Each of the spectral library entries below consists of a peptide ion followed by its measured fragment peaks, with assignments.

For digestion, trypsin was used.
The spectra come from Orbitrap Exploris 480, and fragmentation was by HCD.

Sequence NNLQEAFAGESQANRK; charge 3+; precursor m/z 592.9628
100.2097 = 12%,
101.0722 = 18% "imm Q",
110.0722 = 38%,
112.1684 = 13%,
120.0816 = 37% "imm F",
129.1031 = 48% "y(1)-H2O",
143.1192 = 48%,
143.9119 = 13%,
147.1137 = 24% "y(1)",
171.1150 = 22%,
184.0734 = 35%,
200.1409 = 17% "internal NL-CO",
201.1247 = 24%,
212.0678 = 48% "b(2)-NH3",
212.1062 = 15%,
228.1356 = 17% "internal NL",
229.0944 = 90% "b(2)",
242.1523 = 18% "internal LQ",
258.1097 = 20% "internal QE",
295.1947 = 14%,
325.1544 = 25% "b(3)-NH3",
342.1814 = 35% "b(3)",
417.2596 = 17% "y(3)",
445.2296 = 24% "y(8)^2",
459.1942 = 15%,
470.2360 = 14% "b(4)",
479.7287 = 17%,
480.7500 = 42% "y(9)^2",
488.2973 = 20% "y(4)",
554.2810 = 50% "y(10)^2",
576.2676 = 17%,
589.7979 = 59% "y(11)^2",
590.3088 = 21%,
616.3605 = 22% "y(5)",
634.3188 = 17%,
645.3151 = 30% "y(12)-H2O^2",
654.3201 = 79% "y(12)^2",
686.3446 = 19% "y(6)-NH3",
703.3861 = 46% "y(6)",
709.3545 = 33% "y(13)-H2O^2",
709.8411 = 100% "y(13)-NH3^2",
718.3484 = 92% "y(13)^2",
774.8980 = 43% "y(14)^2",
775.3997 = 56% "y(14)^2 iso1",
814.3982 = 15%,
832.4416 = 15% "y(7)",
889.4553 = 58% "y(8)",
942.4794 = 18% "y(9)-H2O",
960.4803 = 60% "y(9)",
990.4951 = 14%,
1016.4231 = 26%,
1107.5641 = 32% "y(10)",
1178.6089 = 17% "y(11)",
1179.5826 = 14%,
1307.6171 = 18% "y(12)",
1716.8665 = 15%
How sure: 0.99

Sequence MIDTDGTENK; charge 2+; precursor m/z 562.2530
101.0718 = 5%,
104.0534 = 29% "imm M",
110.0718 = 9%,
112.4873 = 3%,
129.1031 = 18% "y(1)-H2O",
139.1199 = 3%,
147.1132 = 4% "y(1)",
157.1337 = 4%,
158.0930 = 4%,
172.1162 = 22%,
175.1195 = 9%,
185.1301 = 6%,
197.5701 = 3%,
217.1380 = 100% "a(2)",
237.1340 = 5%,
243.1110 = 7%,
245.1319 = 10% "b(2)",
261.1570 = 10% "y(2)",
296.1551 = 3%,
316.2346 = 3%,
360.1577 = 4% "b(3)",
390.2064 = 4%,
441.2228 = 4%,
491.2557 = 4%,
506.2410 = 4%,
512.2405 = 4%,
530.2699 = 3%,
538.2543 = 12%,
540.2708 = 4%,
544.7645 = 3%,
545.2657 = 4%,
548.2722 = 17% "y(5)",
549.2637 = 3%,
553.2802 = 18%,
558.3014 = 67%,
566.2491 = 9%,
663.2947 = 9% "y(6)",
665.4058 = 4%,
673.2913 = 4%,
695.3683 = 14%,
696.3516 = 3%,
737.3656 = 4%,
752.4390 = 4%,
764.3431 = 17% "y(7)",
861.3625 = 8% "y(8)-H2O",
862.3397 = 6% "y(8)-NH3",
879.3734 = 66% "y(8)",
881.4204 = 5%,
882.4564 = 3%,
887.4205 = 5%,
897.3885 = 4%,
992.4532 = 16% "y(9)"
How sure: 0.99

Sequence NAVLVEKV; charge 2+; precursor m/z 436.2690
104.0536 = 3%,
110.0715 = 3%,
113.0719 = 10%,
115.0507 = 4%,
118.0868 = 5% "y(1)",
129.1030 = 60%,
129.1147 = 4%,
130.0878 = 5%,
136.0769 = 4%,
141.0665 = 25%,
143.1191 = 8% "internal AV-CO",
147.1148 = 6%,
158.0933 = 100% "a(2)",
158.1097 = 5%,
170.0629 = 5%,
171.1142 = 3% "internal AV",
175.1208 = 3%,
185.1655 = 18% "internal VL-CO",
186.0884 = 80% "b(2)",
213.1609 = 26% "internal VL",
218.1529 = 3%,
223.1098 = 11%,
226.1207 = 10%,
229.1208 = 5% "internal VE",
240.1352 = 54% "internal EK-H2O",
240.1623 = 4%,
246.1828 = 45% "y(2)",
251.1048 = 5%,
257.1627 = 4% "a(3)",
258.1468 = 17% "internal EK",
267.1475 = 5% "b(3)-H2O",
268.1314 = 9% "b(3)-NH3",
285.1577 = 55% "b(3)",
294.1906 = 6% "y(5)^2",
312.1913 = 4%,
312.2319 = 7% "internal VLV",
339.2016 = 3%,
342.2056 = 8% "internal LVE",
357.2159 = 25% "y(3)-H2O",
369.7094 = 3%,
375.2261 = 39% "y(3)",
384.2379 = 8%,
396.6947 = 4%,
397.1928 = 4%,
398.2435 = 9% "b(4)",
405.7012 = 12%,
419.2434 = 10%,
426.7102 = 8%,
427.2071 = 8%,
427.7036 = 4%,
438.2769 = 3%,
441.2722 = 6% "internal VLVE",
470.3018 = 6% "internal LVEK",
474.2960 = 42% "y(4)",
569.3645 = 4% "y(5)-H2O",
570.3806 = 4%,
587.3789 = 84% "y(5)",
597.3615 = 4%,
613.3705 = 8%,
672.3717 = 3%,
686.4483 = 49% "y(6)",
757.4865 = 8% "y(7)",
767.4731 = 27%,
869.8351 = 3%
How sure: 0.99

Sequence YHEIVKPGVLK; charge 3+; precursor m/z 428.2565
110.0719 = 19% "imm H",
115.0874 = 4%,
129.0672 = 7%,
129.1030 = 100% "y(1)-H2O",
130.0869 = 17% "y(1)-NH3",
136.0765 = 33% "imm Y",
143.1188 = 7%,
147.1136 = 20% "y(1)",
155.0826 = 8% "internal PG",
166.0623 = 9%,
175.1206 = 3%,
185.1665 = 5%,
186.0890 = 4%,
215.1397 = 8%,
226.1198 = 12%,
243.1393 = 5%,
244.1678 = 6%,
254.1516 = 24% "internal PGV",
257.1748 = 37% "y(5)^2",
260.1989 = 11% "y(2)",
267.1093 = 9% "internal HE",
271.1780 = 9%,
273.1360 = 11% "a(2)",
284.1043 = 10%,
297.1587 = 4%,
299.1415 = 4%,
301.1310 = 42% "b(2)",
339.2405 = 8%,
362.7096 = 4%,
367.2361 = 10% "internal PGVL",
373.9033 = 19% "y(10)^3",
380.1950 = 6% "internal HEI",
382.2476 = 4% "internal VKPG",
385.2471 = 3%,
408.1914 = 3%,
411.1964 = 6%,
416.2915 = 14% "y(4)",
430.1749 = 45% "b(3)",
473.3010 = 4%,
475.7681 = 7%,
477.7970 = 7%,
479.2650 = 9% "internal HEIV",
482.8145 = 6% "y(9)-H2O^2",
488.2618 = 4%,
491.8184 = 8% "y(9)^2",
493.2861 = 39%,
495.3311 = 7%,
513.3424 = 59% "y(5)",
515.2639 = 5% "a(4)",
528.3234 = 10%,
529.2429 = 5%,
543.2592 = 28% "b(4)",
558.3740 = 7%,
560.3503 = 17% "y(10)^2",
573.8347 = 7%,
614.3370 = 5% "a(5)",
641.4391 = 11% "y(6)",
642.3284 = 18% "b(5)",
689.4163 = 7%,
740.5068 = 8% "y(7)",
760.4527 = 22%,
853.5908 = 4% "y(8)",
888.5211 = 6%,
985.5659 = 6%
How sure: 0.99

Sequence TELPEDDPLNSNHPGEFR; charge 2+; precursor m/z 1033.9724
114.9447 = 6%,
147.0759 = 9%,
148.6373 = 5%,
174.4319 = 4%,
175.1190 = 11% "y(1)",
200.1400 = 5% "internal LN-CO",
203.1023 = 12% "a(2)",
227.1021 = 9% "internal PE",
228.1351 = 7% "internal LN",
231.0974 = 39% "b(2)",
240.2601 = 5%,
258.1071 = 10%,
322.1881 = 15% "y(2)",
342.1293 = 17% "internal PED",
344.1825 = 14% "b(3)",
394.2538 = 5%,
441.1892 = 6%,
457.1570 = 58% "internal PEDD",
570.2473 = 6%,
605.3048 = 85% "y(5)",
634.3110 = 29% "y(11)^2",
667.2939 = 6% "b(6)-H2O",
691.8256 = 14% "y(12)^2",
742.3597 = 11% "y(6)",
782.3378 = 11%,
787.3190 = 5%,
800.3267 = 10% "b(7)",
832.4227 = 6%,
832.8489 = 7%,
853.3705 = 6% "y(15)-H2O^2",
854.3782 = 13%,
862.3893 = 100% "y(15)^2",
910.4084 = 7% "y(16)-NH3^2",
918.9335 = 31% "y(16)^2",
920.9071 = 26%,
943.4379 = 11% "y(8)",
944.4413 = 12% "y(8) iso1",
969.4069 = 7%,
1016.4761 = 17%,
1016.9522 = 6%,
1024.9904 = 7%,
1025.4640 = 24% "p-NH3^2",
1057.4685 = 13% "y(9)",
1058.4924 = 9%,
1119.4707 = 7%,
1196.5035 = 6%,
1267.6132 = 63% "y(11)",
1315.0598 = 8%,
1382.6505 = 14% "y(12)",
1383.6370 = 11%,
1462.6515 = 11% "b(13)",
1463.6240 = 6%,
1497.6953 = 10% "y(13)",
1695.5500 = 6%,
1723.7659 = 17% "y(15)"
How sure: 0.99

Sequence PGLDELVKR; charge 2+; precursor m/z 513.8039
103.2863 = 3%,
110.0719 = 16%,
120.0816 = 42%,
127.0873 = 10% "a(2)",
129.1033 = 10%,
130.0872 = 4%,
136.0769 = 3%,
143.1193 = 6% "internal GL-CO",
147.1137 = 7%,
155.0825 = 51% "b(2)",
171.1144 = 4% "internal GL",
175.1199 = 26% "y(1)",
199.1091 = 5%,
227.1036 = 7%,
237.1359 = 14%,
239.0829 = 4%,
240.1727 = 4% "a(3)",
246.1827 = 3%,
249.0999 = 4%,
255.1467 = 4%,
267.1112 = 6%,
268.1675 = 13% "b(3)",
303.2151 = 7% "y(2)",
321.6848 = 5%,
324.6780 = 4%,
336.1317 = 7%,
350.2201 = 17%,
354.1441 = 7%,
380.2256 = 3% "y(6)^2",
383.1939 = 23% "b(4)",
385.2181 = 7%,
402.2849 = 12% "y(3)",
416.2645 = 4%,
436.7661 = 12% "y(7)^2",
449.2169 = 6%,
465.2770 = 27% "y(8)^2",
467.2294 = 5%,
495.7829 = 3%,
504.7989 = 11% "p-H2O^2",
545.3072 = 3%,
548.8015 = 6%,
560.3005 = 8%,
595.8168 = 6%,
605.3448 = 5%,
605.8458 = 6%,
613.3704 = 6%,
614.2986 = 4%,
615.3021 = 5%,
625.3235 = 5% "b(6)",
626.4049 = 4% "y(5)-H2O",
642.3625 = 7%,
644.4130 = 40% "y(5)",
661.3597 = 3%,
670.3666 = 5%,
718.3995 = 3%,
718.8898 = 4%,
724.3974 = 5% "b(7)",
742.4175 = 3% "y(6)-NH3",
759.4405 = 62% "y(6)",
799.3986 = 21%,
827.4515 = 3%,
872.5262 = 33% "y(7)",
912.4943 = 9%,
929.5480 = 100% "y(8)"
How sure: 0.99